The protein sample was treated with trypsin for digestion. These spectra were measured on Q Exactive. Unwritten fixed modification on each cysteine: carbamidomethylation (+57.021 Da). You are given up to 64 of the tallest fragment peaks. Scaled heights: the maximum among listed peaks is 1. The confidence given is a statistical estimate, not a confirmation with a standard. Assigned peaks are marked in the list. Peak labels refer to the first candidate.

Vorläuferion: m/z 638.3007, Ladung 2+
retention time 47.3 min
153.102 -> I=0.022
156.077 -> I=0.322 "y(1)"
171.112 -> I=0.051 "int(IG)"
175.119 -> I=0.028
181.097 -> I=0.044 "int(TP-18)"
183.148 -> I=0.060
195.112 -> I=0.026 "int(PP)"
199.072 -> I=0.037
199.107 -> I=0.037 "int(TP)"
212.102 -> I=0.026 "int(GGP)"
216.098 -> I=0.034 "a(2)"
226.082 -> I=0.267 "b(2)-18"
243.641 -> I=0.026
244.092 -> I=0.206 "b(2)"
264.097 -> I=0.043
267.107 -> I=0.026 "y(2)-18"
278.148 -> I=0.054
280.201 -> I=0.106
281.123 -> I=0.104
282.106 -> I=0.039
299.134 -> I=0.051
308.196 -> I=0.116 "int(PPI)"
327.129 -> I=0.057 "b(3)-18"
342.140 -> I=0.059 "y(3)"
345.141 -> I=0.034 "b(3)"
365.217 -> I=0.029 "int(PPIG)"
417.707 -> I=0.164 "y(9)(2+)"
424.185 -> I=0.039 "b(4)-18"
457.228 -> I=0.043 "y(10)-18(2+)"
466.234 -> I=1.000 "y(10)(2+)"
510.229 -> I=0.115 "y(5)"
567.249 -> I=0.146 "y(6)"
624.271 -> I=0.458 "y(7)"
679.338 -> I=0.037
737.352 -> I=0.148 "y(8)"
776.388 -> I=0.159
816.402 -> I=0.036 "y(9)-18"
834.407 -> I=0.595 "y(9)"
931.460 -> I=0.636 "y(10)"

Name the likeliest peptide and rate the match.
ENTPPIGGPAGEH - almost certain, 99%

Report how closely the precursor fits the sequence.
Theory gives m/z 638.3018; the error is then -1.8 ppm.

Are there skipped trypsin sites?
Count: 0.

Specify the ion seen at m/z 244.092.
The peak at m/z 244.092 comes from b(2), that is, the first 2 residues (EN), charge 1+.

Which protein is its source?
ATP-dependent zinc metalloprotease FtsH (ftsH, Q9HV48), residues 627 to 639.